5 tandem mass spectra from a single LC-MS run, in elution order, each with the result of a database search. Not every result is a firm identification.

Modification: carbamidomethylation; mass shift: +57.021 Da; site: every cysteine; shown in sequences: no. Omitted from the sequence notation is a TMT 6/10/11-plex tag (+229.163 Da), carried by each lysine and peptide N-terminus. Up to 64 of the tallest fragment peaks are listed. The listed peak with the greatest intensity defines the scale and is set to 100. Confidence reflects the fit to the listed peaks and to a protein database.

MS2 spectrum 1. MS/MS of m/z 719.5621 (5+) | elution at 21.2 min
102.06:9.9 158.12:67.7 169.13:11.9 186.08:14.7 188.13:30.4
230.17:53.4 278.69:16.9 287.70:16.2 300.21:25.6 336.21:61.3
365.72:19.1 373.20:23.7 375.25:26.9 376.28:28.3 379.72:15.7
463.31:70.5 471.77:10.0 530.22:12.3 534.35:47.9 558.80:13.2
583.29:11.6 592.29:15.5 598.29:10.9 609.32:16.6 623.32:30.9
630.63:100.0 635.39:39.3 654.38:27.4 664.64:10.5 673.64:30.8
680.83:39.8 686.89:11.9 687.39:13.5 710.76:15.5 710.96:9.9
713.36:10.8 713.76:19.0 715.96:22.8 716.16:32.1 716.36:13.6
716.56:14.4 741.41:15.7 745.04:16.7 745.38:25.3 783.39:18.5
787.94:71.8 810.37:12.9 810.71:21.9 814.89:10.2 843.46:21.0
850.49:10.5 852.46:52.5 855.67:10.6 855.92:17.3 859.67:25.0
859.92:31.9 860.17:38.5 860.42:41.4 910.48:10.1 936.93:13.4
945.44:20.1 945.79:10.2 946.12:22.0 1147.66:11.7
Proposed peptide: GLRDSPSSSEDREEDEPSSRPVTSQTASK with an M+1 precursor (confidence 99%)
Chemical formula: C140[13C]8H244N42[15N]2O59; Species: Mus musculus
What each peak is:
102.06:9.9(immonium E) 158.12:67.7(n/a) 169.13:11.9(n/a) 186.08:14.7(n/a) 188.13:30.4(n/a)
230.17:53.4(whole tag) 278.69:16.9(b3(2+)) 287.70:16.2(n/a) 300.21:25.6(n/a) 336.21:61.3(b4(2+))
365.72:19.1(n/a) 373.20:23.7(n/a) 375.25:26.9(n/a) 376.28:28.3(y1) 379.72:15.7(b5(2+))
463.31:70.5(y2) 471.77:10.0(b7(2+)) 530.22:12.3(EDRE internal) 534.35:47.9(y3) 558.80:13.2(b9(2+))
583.29:11.6(n/a) 592.29:15.5(b14(3+)) 598.29:10.9(n/a) 609.32:16.6(n/a) 623.32:30.9(b10(2+))
630.63:100.0(b15(3+)) 635.39:39.3(y4) 654.38:27.4(b4-17) 664.64:10.5(n/a) 673.64:30.8(b16(3+))
680.83:39.8(b11(2+)) 686.89:11.9(y11-18(2+)) 687.39:13.5(y11-17(2+)) 710.76:15.5(n/a) 710.96:9.9(n/a)
713.36:10.8(n/a) 713.76:19.0(n/a) 715.96:22.8(p-17(5+)) 716.16:32.1(p-17(5+) M+1) 716.36:13.6(p-17(5+) M+2)
716.56:14.4(p-17(5+) M+3) 741.41:15.7(b5-17) 745.04:16.7(y18(3+)) 745.38:25.3(y18(3+) M+1) 783.39:18.5(y19(3+))
787.94:71.8(y13(2+)) 810.37:12.9(n/a) 810.71:21.9(n/a) 814.89:10.2(b13-17(2+)) 843.46:21.0(y14-18(2+))
850.49:10.5(y6) 852.46:52.5(y14(2+)) 855.67:10.6(n/a) 855.92:17.3(n/a) 859.67:25.0(n/a)
859.92:31.9(n/a) 860.17:38.5(n/a) 860.42:41.4(n/a) 910.48:10.1(n/a) 936.93:13.4(b15-17(2+))
945.44:20.1(b15(2+)) 945.79:10.2(y24(3+)) 946.12:22.0(y24(3+) M+1) 1147.66:11.7(y9)

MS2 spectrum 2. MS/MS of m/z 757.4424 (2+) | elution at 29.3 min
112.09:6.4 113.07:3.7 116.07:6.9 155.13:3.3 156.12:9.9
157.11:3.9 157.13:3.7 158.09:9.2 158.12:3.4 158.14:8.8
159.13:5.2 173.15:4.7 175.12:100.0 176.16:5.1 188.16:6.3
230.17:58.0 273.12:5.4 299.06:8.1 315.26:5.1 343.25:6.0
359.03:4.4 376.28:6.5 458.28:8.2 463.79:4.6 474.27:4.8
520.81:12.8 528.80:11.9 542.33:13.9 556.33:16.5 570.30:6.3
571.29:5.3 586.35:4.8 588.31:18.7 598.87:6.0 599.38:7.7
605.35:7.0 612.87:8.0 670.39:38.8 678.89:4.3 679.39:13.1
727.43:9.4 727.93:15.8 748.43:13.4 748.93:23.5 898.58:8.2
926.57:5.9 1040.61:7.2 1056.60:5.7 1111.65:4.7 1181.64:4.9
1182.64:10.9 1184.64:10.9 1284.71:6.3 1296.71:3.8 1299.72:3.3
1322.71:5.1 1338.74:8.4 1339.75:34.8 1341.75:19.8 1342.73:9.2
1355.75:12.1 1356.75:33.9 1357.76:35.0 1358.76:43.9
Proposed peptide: LDKE(-h2o)NAIDR (confidence 45%); or LDKE(-h2o)NALDR (confidence 45%)
The sequence fits with Ile and with Leu.
What each peak is, assuming the first:
112.09:6.4(immonium R-17) 113.07:3.7(n/a) 116.07:6.9(n/a) 155.13:3.3(n/a) 156.12:9.9(n/a)
157.11:3.9(y1-18) 157.13:3.7(n/a) 158.09:9.2(y1-17) 158.12:3.4(n/a) 158.14:8.8(n/a)
159.13:5.2(n/a) 173.15:4.7(n/a) 175.12:100.0(y1) 176.16:5.1(n/a) 188.16:6.3(n/a)
230.17:58.0(whole tag) 273.12:5.4(y2-17) 299.06:8.1(n/a) 315.26:5.1(a1) 343.25:6.0(b1)
359.03:4.4(n/a) 376.28:6.5(n/a) 458.28:8.2(b2) 463.79:4.6(b4(2+)) 474.27:4.8(y4)
520.81:12.8(b5(2+)) 528.80:11.9(y7(2+)) 542.33:13.9(n/a) 556.33:16.5(b6(2+)) 570.30:6.3(y5-18)
571.29:5.3(y5-17) 586.35:4.8(n/a) 588.31:18.7(y5) 598.87:6.0(n/a) 599.38:7.7(n/a)
605.35:7.0(n/a) 612.87:8.0(b7(2+)) 670.39:38.8(b8(2+)) 678.89:4.3(n/a) 679.39:13.1(n/a)
727.43:9.4(n/a) 727.93:15.8(n/a) 748.43:13.4(p-18(2+)) 748.93:23.5(p-17(2+)) 898.58:8.2(a4)
926.57:5.9(b4) 1040.61:7.2(b5) 1056.60:5.7(y7) 1111.65:4.7(b6) 1181.64:4.9(n/a)
1182.64:10.9(n/a) 1184.64:10.9(n/a) 1284.71:6.3(n/a) 1296.71:3.8(n/a) 1299.72:3.3(n/a)
1322.71:5.1(n/a) 1338.74:8.4(n/a) 1339.75:34.8(b8) 1341.75:19.8(n/a) 1342.73:9.2(n/a)
1355.75:12.1(n/a) 1356.75:33.9(n/a) 1357.76:35.0(n/a) 1358.76:43.9(n/a)

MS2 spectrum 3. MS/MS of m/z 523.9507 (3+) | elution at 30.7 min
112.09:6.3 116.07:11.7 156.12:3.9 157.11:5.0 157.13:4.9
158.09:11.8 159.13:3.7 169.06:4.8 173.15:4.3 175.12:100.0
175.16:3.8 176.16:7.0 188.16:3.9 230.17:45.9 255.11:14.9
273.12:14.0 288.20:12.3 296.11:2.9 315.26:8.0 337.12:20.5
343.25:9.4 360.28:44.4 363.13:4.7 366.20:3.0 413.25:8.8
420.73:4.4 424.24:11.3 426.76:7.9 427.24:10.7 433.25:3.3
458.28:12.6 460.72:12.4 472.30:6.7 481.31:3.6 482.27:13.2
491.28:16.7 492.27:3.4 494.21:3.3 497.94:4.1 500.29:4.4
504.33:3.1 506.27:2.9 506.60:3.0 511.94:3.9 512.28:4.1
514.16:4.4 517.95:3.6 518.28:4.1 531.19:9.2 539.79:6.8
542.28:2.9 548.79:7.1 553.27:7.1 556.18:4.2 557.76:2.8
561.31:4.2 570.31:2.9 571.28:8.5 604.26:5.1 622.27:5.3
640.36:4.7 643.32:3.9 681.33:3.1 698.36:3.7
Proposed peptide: LDKENAIDR and a potassium ion in place of a proton (+37.956 Da), position not fixed by the fragments (confidence 45%); or LDKENALDR and a potassium ion in place of a proton (+37.956 Da), position not fixed by the fragments (confidence 45%)
The sequence fits with Ile and with Leu.
What each peak is, assuming the first:
112.09:6.3(immonium R-17) 116.07:11.7(n/a) 156.12:3.9(n/a) 157.11:5.0(y1-18) 157.13:4.9(n/a)
158.09:11.8(y1-17) 159.13:3.7(n/a) 169.06:4.8(n/a) 173.15:4.3(n/a) 175.12:100.0(y1)
175.16:3.8(n/a) 176.16:7.0(n/a) 188.16:3.9(n/a) 230.17:45.9(whole tag) 255.11:14.9(n/a)
273.12:14.0(y2-17) 288.20:12.3(n/a) 296.11:2.9(n/a) 315.26:8.0(a1) 337.12:20.5(n/a)
343.25:9.4(b1) 360.28:44.4(n/a) 363.13:4.7(n/a) 366.20:3.0(n/a) 413.25:8.8(n/a)
420.73:4.4(n/a) 424.24:11.3(n/a) 426.76:7.9(n/a) 427.24:10.7(n/a) 433.25:3.3(n/a)
458.28:12.6(b2) 460.72:12.4(n/a) 472.30:6.7(n/a) 481.31:3.6(n/a) 482.27:13.2(n/a)
491.28:16.7(n/a) 492.27:3.4(n/a) 494.21:3.3(n/a) 497.94:4.1(n/a) 500.29:4.4(n/a)
504.33:3.1(n/a) 506.27:2.9(n/a) 506.60:3.0(n/a) 511.94:3.9(n/a) 512.28:4.1(n/a)
514.16:4.4(n/a) 517.95:3.6(p-18(3+)) 518.28:4.1(p-18(3+) M+1) 531.19:9.2(n/a) 539.79:6.8(b5-18(2+))
542.28:2.9(n/a) 548.79:7.1(b5(2+)) 553.27:7.1(n/a) 556.18:4.2(n/a) 557.76:2.8(n/a)
561.31:4.2(n/a) 570.31:2.9(n/a) 571.28:8.5(y5-17) 604.26:5.1(n/a) 622.27:5.3(n/a)
640.36:4.7(n/a) 643.32:3.9(n/a) 681.33:3.1(n/a) 698.36:3.7(b8(2+))

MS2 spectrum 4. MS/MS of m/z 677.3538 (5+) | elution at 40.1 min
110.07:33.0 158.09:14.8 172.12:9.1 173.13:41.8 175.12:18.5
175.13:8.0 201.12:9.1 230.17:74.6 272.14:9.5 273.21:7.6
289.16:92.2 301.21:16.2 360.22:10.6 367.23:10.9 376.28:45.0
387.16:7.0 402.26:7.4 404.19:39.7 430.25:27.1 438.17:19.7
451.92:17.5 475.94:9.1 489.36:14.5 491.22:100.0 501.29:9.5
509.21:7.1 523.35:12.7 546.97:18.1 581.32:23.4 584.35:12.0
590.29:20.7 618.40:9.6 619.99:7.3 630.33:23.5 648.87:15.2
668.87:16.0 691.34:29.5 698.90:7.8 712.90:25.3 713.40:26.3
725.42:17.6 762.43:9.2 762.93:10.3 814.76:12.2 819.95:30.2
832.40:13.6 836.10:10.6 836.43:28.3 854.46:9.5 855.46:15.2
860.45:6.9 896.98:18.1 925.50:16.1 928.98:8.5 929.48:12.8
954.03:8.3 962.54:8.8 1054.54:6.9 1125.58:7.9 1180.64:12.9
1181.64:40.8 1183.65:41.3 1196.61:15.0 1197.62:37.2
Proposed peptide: HVDKGTAEGAVDAM(ox)LVHGQDAITVSN(deam)GGR with an M+2 precursor (confidence 90%)
Chemical formula: C136[13C]8H236N40[15N]2O49S; Species: Mus musculus
What each peak is:
110.07:33.0(immonium H) 158.09:14.8(y1-17) 172.12:9.1(n/a) 173.13:41.8(TV-28 internal) 175.12:18.5(y1)
175.13:8.0(n/a) 201.12:9.1(TV internal) 230.17:74.6(whole tag) 272.14:9.5(y3-17) 273.21:7.6(n/a)
289.16:92.2(y3) 301.21:16.2(n/a) 360.22:10.6(n/a) 367.23:10.9(b1) 376.28:45.0(n/a)
387.16:7.0(y4-17) 402.26:7.4(n/a) 404.19:39.7(y4) 430.25:27.1(n/a) 438.17:19.7(HGQD internal)
451.92:17.5(b9(3+)) 475.94:9.1(n/a) 489.36:14.5(n/a) 491.22:100.0(y5) 501.29:9.5(n/a)
509.21:7.1(n/a) 523.35:12.7(n/a) 546.97:18.1(b12(3+)) 581.32:23.4(b3) 584.35:12.0(b7(2+))
590.29:20.7(y6) 618.40:9.6(n/a) 619.99:7.3(n/a) 630.33:23.5(n/a) 648.87:15.2(b8(2+))
668.87:16.0(b9-17(2+)) 691.34:29.5(y7) 698.90:7.8(n/a) 712.90:25.3(b10(2+)) 713.40:26.3(b10(2+) M+1)
725.42:17.6(n/a) 762.43:9.2(b11(2+)) 762.93:10.3(b11(2+) M+1) 814.76:12.2(n/a) 819.95:30.2(b12(2+))
832.40:13.6(n/a) 836.10:10.6(b20(3+)) 836.43:28.3(b20(3+) M+1) 854.46:9.5(n/a) 855.46:15.2(b13(2+))
860.45:6.9(n/a) 896.98:18.1(n/a) 925.50:16.1(n/a) 928.98:8.5(b14(2+)) 929.48:12.8(b14(2+) M+1)
954.03:8.3(n/a) 962.54:8.8(n/a) 1054.54:6.9(n/a) 1125.58:7.9(n/a) 1180.64:12.9(n/a)
1181.64:40.8(n/a) 1183.65:41.3(n/a) 1196.61:15.0(n/a) 1197.62:37.2(n/a)

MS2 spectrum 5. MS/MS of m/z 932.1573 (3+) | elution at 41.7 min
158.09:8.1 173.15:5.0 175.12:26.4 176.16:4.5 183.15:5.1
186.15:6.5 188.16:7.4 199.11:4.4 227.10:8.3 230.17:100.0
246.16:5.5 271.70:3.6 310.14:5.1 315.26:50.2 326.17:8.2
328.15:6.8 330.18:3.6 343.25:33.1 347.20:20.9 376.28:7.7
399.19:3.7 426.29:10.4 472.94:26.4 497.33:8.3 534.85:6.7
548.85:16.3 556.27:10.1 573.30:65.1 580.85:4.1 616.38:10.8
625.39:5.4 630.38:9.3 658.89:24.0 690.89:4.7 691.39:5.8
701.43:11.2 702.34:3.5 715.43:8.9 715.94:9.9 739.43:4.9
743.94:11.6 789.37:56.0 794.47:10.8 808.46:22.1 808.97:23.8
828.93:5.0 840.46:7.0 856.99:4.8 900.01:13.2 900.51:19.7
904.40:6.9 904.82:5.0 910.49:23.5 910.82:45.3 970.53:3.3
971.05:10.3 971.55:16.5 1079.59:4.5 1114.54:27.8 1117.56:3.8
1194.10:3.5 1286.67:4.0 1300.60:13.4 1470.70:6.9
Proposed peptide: IM(ox)AQNKYGIGEPLDSEPETAR with an M+1 precursor (confidence 99%)
Chemical formula: C115[13C]8H199N29[15N]2O40S; Species: Mus musculus
What each peak is:
158.09:8.1(y1-17) 173.15:5.0(n/a) 175.12:26.4(y1) 176.16:4.5(n/a) 183.15:5.1(n/a)
186.15:6.5(n/a) 188.16:7.4(n/a) 199.11:4.4(n/a) 227.10:8.3(n/a) 230.17:100.0(whole tag)
246.16:5.5(y2) 271.70:3.6(n/a) 310.14:5.1(PET-18 internal) 315.26:50.2(a1) 326.17:8.2(PLD internal)
328.15:6.8(PET internal) 330.18:3.6(y3-17) 343.25:33.1(b1) 347.20:20.9(y3) 376.28:7.7(n/a)
399.19:3.7(PETA internal) 426.29:10.4(b2-64) 472.94:26.4(n/a) 497.33:8.3(b3-64) 534.85:6.7(n/a)
548.85:16.3(n/a) 556.27:10.1(y5-17) 573.30:65.1(y5) 580.85:4.1(b6(2+)) 616.38:10.8(n/a)
625.39:5.4(b4-64) 630.38:9.3(n/a) 658.89:24.0(n/a) 690.89:4.7(b8(2+)) 691.39:5.8(b8(2+) M+1)
701.43:11.2(n/a) 702.34:3.5(y6) 715.43:8.9(n/a) 715.94:9.9(n/a) 739.43:4.9(b5-64)
743.94:11.6(n/a) 789.37:56.0(y7) 794.47:10.8(n/a) 808.46:22.1(n/a) 808.97:23.8(n/a)
828.93:5.0(n/a) 840.46:7.0(b11(2+)) 856.99:4.8(n/a) 900.01:13.2(n/a) 900.51:19.7(n/a)
904.40:6.9(y8) 904.82:5.0(n/a) 910.49:23.5(p-64(3+)) 910.82:45.3(p-64(3+) M+1) 970.53:3.3(n/a)
971.05:10.3(n/a) 971.55:16.5(n/a) 1079.59:4.5(n/a) 1114.54:27.8(y10) 1117.56:3.8(n/a)
1194.10:3.5(n/a) 1286.67:4.0(n/a) 1300.60:13.4(y12) 1470.70:6.9(y14)

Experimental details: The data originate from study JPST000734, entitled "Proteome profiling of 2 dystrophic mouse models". Sample species: Mus musculus. Sample conditions: strain: C57BL/6 background; material: tibialis anterior muscle; health: mixed: healthy and Duchenne muscular dystrophy models; time: 16 weeks of age; multiplexed genotypes: wild type, mdx, mdx52 (3 mice each); fraction: IEF fraction 51. Peptides were generated by digestion with trypsin. Spectra were acquired by HCD fragmentation; the instrument was Q Exactive.